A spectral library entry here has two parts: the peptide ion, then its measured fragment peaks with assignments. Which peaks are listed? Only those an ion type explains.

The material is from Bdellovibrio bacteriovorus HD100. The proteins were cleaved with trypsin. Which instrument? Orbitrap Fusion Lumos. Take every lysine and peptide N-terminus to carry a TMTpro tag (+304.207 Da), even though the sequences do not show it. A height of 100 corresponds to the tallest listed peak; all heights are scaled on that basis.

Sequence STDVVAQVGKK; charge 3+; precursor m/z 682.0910
305.21 ... 17 = whole tag,
451.32 ... 100 = y1,
608.32 ... 31 = b3,
707.39 ... 27 = b4,
806.46 ... 23 = b5,
940.64 ... 24 = y3
Estimated confidence: 0.99

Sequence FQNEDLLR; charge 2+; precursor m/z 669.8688
175.12 ... 45 = y1,
305.21 ... 13 = whole tag,
401.29 ... 100 = y3,
424.29 ... 10 = a1,
452.28 ... 21 = b1,
516.31 ... 19 = y4,
580.34 ... 18 = b2,
645.35 ... 7 = y5,
660.86 ... 7 = precursor-H2O^2,
694.38 ... 7 = b3,
759.40 ... 7 = y6,
823.43 ... 11 = b4,
887.46 ... 13 = y7,
921.43 ... 7 = b5-NH3,
938.45 ... 56 = b5,
1034.52 ... 8 = b6-NH3,
1051.54 ... 26 = b6
Estimated confidence: 0.99

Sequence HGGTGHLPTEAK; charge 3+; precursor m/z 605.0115
305.21 ... 11 = whole tag,
425.25 ... 16 = y5^2,
426.23 ... 100 = b6^2,
451.32 ... 36 = y1,
482.77 ... 13 = b7^2,
522.36 ... 42 = y2,
651.40 ... 31 = y3,
657.36 ... 12 = b4,
714.39 ... 59 = b5,
752.45 ... 28 = y4,
823.45 ... 23 = a6,
849.50 ... 83 = y5,
851.45 ... 34 = b6,
964.52 ... 17 = b7
Estimated confidence: 0.99

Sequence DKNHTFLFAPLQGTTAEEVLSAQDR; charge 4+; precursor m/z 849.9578
175.12 ... 11 = y1,
339.20 ... 16 = int PLQ,
402.24 ... 15 = b5^3,
451.26 ... 23 = b6^3,
488.95 ... 30 = b7^3,
489.24 ... 20 = y4,
537.98 ... 22 = b8^3,
538.31 ... 24 = b8^3 13C,
552.33 ... 15 = b4^2,
561.65 ... 39 = b9^3,
576.27 ... 52 = y5,
602.85 ... 19 = b5^2,
674.39 ... 9 = b12^3,
674.72 ... 17 = b12^3 13C,
676.38 ... 31 = b6^2,
689.36 ... 40 = y6,
732.93 ... 53 = b7^2,
788.42 ... 31 = y7,
806.46 ... 59 = b8^2,
841.98 ... 100 = b9^2,
917.47 ... 26 = y8,
947.05 ... 17 = b11^2,
947.55 ... 23 = b11^2 13C,
1046.51 ... 31 = y9,
1117.55 ... 22 = y10,
1218.59 ... 14 = y11,
1376.66 ... 14 = y13
Estimated confidence: 0.99